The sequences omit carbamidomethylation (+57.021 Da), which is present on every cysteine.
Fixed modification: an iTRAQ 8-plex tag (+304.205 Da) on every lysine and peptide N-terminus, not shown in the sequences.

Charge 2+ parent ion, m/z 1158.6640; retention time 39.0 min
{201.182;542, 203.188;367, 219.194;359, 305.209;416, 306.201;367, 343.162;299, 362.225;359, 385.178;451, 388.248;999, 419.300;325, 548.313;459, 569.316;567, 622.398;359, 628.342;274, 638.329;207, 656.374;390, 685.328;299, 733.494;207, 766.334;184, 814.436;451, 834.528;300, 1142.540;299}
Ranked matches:
- TYSWDNAQVILVGNK (55%)
- TYSWDNAQVLLVGNK (5%)
Labelled peaks (top candidate): [(834.528, "y5"), (569.316, "b2"), (1142.540, "b7")]

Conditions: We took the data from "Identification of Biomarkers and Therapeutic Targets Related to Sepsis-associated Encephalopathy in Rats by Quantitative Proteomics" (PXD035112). Material from Rattus norvegicus was analysed. Recorded for this sample: strain: Sprague-Dawley; material: whole brain tissue; time: 24 h after surgery; mixed groups: cecal ligation and puncture sepsis and sham surgery. Protein digestion was performed with trypsin. Spectra from TripleTOF 5600.